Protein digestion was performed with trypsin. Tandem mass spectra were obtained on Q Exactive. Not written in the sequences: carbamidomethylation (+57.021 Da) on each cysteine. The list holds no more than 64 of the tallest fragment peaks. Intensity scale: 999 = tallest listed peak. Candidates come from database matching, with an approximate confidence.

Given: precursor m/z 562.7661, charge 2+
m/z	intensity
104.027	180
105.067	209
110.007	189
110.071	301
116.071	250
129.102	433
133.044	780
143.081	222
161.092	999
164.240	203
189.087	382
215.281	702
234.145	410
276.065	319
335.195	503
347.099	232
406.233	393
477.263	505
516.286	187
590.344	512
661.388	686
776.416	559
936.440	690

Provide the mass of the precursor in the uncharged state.
1123.518 Da, from (m/z − 1.00728) × 2.

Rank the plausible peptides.
TSCDALAATSK (very high)

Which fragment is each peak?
{"129.10": "y1-H2O", "133.04": "imm C(cam)", "143.08": "int(AA)", "161.09": "a2", "189.09": "b2", "234.15": "y2", "276.07": "int(CD)", "335.20": "y3", "406.23": "y4", "477.26": "y5", "590.34": "y6", "661.39": "y7", "776.42": "y8", "936.44": "y9"}

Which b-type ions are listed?
b2.

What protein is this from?
Uncharacterized protein Rv2240c (Rv2240c, P9WLG7), residues 88 to 98.

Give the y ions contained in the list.
y2, y3, y4, y5, y6, y7, y8 and y9.

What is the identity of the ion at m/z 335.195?
Peak m/z 335.195 -> y3: the last 3 residues (TSK), charge 1+.